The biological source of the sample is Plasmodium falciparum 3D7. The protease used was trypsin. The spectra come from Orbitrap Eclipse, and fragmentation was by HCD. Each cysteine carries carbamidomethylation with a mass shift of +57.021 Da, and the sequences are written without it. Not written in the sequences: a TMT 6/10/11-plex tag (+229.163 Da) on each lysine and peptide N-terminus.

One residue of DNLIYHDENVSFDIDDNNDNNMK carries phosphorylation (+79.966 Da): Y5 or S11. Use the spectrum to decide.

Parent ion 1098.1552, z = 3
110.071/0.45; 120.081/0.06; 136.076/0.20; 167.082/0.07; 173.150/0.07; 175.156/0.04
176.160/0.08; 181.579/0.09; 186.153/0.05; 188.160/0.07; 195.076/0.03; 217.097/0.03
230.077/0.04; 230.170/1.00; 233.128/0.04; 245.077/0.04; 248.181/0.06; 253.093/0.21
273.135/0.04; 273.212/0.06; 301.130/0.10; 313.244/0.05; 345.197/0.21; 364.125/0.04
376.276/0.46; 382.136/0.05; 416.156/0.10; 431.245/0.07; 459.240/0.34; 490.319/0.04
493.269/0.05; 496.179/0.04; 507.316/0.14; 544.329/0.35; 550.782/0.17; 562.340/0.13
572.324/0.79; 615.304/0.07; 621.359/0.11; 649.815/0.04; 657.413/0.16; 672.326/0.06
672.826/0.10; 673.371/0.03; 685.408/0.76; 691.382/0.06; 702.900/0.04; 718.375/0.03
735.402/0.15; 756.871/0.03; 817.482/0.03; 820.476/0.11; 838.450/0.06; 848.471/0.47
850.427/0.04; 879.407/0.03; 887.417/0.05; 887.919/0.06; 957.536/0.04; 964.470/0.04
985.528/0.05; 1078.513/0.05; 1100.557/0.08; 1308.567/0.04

The site is S11: DNLIYHDENVS[Phospho]FDIDDNNDNNMK. A modification at S11 accounts for b7++ at 550.782, b5 at 848.471 and b7 at 1100.557, whereas one at Y5 does not.

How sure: 99%
Peak annotations: 110.071: immonium H; 120.081: immonium F; 136.076: immonium Y; 230.077: internal DN; 230.170: tag ion; 245.077: internal DE; 253.093: internal HD; 273.135: internal YH-CO; 301.130: internal YH; 345.197: b1; 364.125: internal HDE-H2O; 376.276: y1; 382.136: internal HDE; 416.156: internal YHD; 431.245: a2; 459.240: b2; 493.269: b6++; 496.179: internal HDEN; 507.316: y2; 544.329: a3; 550.782: b7++; 572.324: b3; 615.304: b8++; 621.359: y3; 657.413: a4; 672.326: b9++; 672.826: b9++ M+1; 685.408: b4; 718.375: y4-NH3; 735.402: y4; 820.476: a5; 848.471: b5; 850.427: y5; 887.417: b13-H3PO4++; 887.919: b13-H3PO4++ M+1; 957.536: a6; 964.470: y6; 985.528: b6; 1078.513: y7; 1100.557: b7; 1308.567: y9